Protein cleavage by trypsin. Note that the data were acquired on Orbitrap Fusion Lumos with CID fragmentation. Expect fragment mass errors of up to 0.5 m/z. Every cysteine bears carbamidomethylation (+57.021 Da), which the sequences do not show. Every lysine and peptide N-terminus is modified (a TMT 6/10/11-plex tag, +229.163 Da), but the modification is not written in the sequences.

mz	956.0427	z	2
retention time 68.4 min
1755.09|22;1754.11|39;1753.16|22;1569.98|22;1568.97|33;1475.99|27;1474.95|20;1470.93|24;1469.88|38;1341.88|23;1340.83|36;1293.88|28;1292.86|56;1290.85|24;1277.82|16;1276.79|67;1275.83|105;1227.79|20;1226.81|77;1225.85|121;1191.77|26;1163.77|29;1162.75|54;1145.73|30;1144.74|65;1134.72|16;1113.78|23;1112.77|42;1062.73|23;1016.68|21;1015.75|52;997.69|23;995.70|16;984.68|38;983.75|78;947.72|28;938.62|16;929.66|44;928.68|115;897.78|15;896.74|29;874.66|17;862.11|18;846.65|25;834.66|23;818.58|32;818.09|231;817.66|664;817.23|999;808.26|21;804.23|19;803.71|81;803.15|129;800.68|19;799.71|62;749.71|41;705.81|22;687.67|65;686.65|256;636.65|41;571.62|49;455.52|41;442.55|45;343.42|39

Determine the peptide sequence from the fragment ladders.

The precursor is at m/z 956.0427, its charge is 2+, and its neutral mass is 1910.071 Da.

The y ions, taken from the C-terminus, build up from water plus a proton (19.018):
y(n) 636.65: +617.63 = residues not identified by this step
y(n) 749.71: +113.06 = L/I
y(n) 896.74: +147.03 = F
y(n) 983.75: +87.01 = S
y(n) 1112.77: +129.02 = E
y(n) 1225.85: +113.08 = L/I
y(n) 1340.83: +114.98 = D
y(n) 1469.88: +129.05 = E
y(n) 1568.97: +99.09 = V
Last y ion to MH+: 342.11 = L/I with the terminal +229.16

Reading from the N-terminal end, the b series starts at a proton (1.007):
b1 343.42: +342.41 = L/I with the terminal +229.16
b2 442.55: +99.13 = V
b3 571.62: +129.07 = E
b4 686.65: +115.03 = D
b5 799.71: +113.06 = L/I
b6 928.68: +128.97 = E
b7 1015.75: +87.07 = S
b8 1162.75: +147.00 = F
b9 1275.83: +113.08 = L/I
From the end of the b ladder to the whole peptide (MH+, less water): 617.24 = residues not identified by this step

Together the steps give LVEDLESFL[617.63], with each open stretch written as its mass. I and L are not distinguished.

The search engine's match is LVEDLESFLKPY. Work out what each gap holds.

617.63 = K(tmt)PY (calculated 617.374)
Total: 1910.081 Da calculated, 1910.071 Da from the precursor.

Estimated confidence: very strong, 99%
Identified fragments:
| m/z | ion |
|---|---|
| 636.65 | y3 |
| 749.71 | y4 |
| 896.74 | y5 |
| 983.75 | y6 |
| 1112.77 | y7 |
| 1225.85 | y8 |
| 1340.83 | y9 |
| 1469.88 | y10 |
| 1568.97 | y11 |
| 343.42 | b1 |
| 442.55 | b2 |
| 571.62 | b3 |
| 686.65 | b4 |
| 799.71 | b5 |
| 928.68 | b6 |
| 1015.75 | b7 |
| 1162.75 | b8 |
| 1275.83 | b9 |
| 817.23 | b10++ |
| 997.69 | b7-H2O |
| 1144.74 | b8-H2O |
| 687.67 | b4 isotope |
| 800.68 | b5 isotope |
| 897.78 | y5 isotope |
| 929.66 | b6 isotope |
| 984.68 | y6 isotope |
| 1016.68 | b7 isotope |
| 1113.78 | y7 isotope |
| 1145.73 | b8-H2O isotope |
| 1163.77 | b8 isotope |
| 1226.81 | y8 isotope |
| 1276.79 | b9 isotope |
| 1341.88 | y9 isotope |
| 1470.93 | y10 isotope |
| 1569.98 | y11 isotope |